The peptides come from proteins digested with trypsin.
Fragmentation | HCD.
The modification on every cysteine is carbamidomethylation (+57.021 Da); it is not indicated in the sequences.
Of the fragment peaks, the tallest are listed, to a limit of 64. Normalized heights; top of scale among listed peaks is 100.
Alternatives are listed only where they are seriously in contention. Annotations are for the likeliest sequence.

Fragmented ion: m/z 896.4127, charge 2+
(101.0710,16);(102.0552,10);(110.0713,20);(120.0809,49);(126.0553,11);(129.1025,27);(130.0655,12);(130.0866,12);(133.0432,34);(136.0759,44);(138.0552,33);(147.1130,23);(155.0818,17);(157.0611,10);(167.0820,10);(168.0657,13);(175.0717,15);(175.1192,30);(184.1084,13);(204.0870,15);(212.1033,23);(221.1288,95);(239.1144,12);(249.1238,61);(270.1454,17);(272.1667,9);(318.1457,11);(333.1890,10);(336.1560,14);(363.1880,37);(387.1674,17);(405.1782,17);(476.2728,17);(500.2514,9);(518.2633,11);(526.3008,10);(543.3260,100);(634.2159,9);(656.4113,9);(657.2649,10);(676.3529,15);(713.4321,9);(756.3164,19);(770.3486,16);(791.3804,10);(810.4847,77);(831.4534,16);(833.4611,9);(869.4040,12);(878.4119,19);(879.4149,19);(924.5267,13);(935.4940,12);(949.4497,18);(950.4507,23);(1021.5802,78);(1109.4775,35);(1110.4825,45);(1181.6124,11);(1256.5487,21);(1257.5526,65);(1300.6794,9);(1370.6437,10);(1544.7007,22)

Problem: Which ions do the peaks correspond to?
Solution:
* 221.1288 = a2
* 249.1238 = b2
* 120.0809 = immonium F
* 1110.4825 = y10 isotope
* 363.1880 = y3
* 1109.4775 = y10
* 133.0432 = immonium C(cam)
* 129.1025 = y1-H2O
* 147.1130 = y1
* 1256.5487 = y11
* 879.4149 = y8 isotope
* 878.4119 = y8
* 949.4497 = y9
* 476.2728 = y4
* 405.1782 = b4-H2O
* 676.3529 = y6
* 336.1560 = b3
* 130.0866 = y1-NH3
* 318.1457 = b3-H2O
* 518.2633 = b5-H2O
* 102.0552 = immonium E
* 791.3804 = y7

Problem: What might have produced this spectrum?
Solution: TFSSLFCASDAEISEK
Estimated confidence: 0.99

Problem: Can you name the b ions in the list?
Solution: b2 and b3.